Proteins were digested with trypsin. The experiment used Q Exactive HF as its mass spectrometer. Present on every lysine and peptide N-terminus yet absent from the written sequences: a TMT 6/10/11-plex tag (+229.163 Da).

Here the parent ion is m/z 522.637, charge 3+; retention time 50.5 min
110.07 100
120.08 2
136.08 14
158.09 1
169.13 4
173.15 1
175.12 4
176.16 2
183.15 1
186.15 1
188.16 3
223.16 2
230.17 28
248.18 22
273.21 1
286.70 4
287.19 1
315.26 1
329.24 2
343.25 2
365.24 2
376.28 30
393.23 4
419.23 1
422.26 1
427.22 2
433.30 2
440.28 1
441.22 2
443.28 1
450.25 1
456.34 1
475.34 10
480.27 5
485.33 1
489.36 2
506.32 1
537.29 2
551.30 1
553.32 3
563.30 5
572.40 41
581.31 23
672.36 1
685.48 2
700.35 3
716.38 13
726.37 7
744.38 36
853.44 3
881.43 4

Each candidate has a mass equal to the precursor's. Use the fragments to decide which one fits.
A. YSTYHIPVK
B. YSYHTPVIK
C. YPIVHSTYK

Answer: A, YSTYHIPVK. b and y ions matched in the spectrum: 11 for A, 7 for B and 2 for C.

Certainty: 0.99
Fragment ions:
m/z 110.07: imm H
m/z 136.08: imm Y
m/z 230.17: whole tag
m/z 286.70: y3^2
m/z 365.24: a1
m/z 376.28: y1
m/z 393.23: b1
m/z 441.22: b5^2
m/z 475.34: y2
m/z 480.27: b2
m/z 537.29: b7-H2O^2
m/z 553.32: a3
m/z 563.30: b3-H2O
m/z 572.40: y3
m/z 581.31: b3
m/z 685.48: y4
m/z 716.38: a4
m/z 726.37: b4-H2O
m/z 744.38: b4
m/z 853.44: a5
m/z 881.43: b5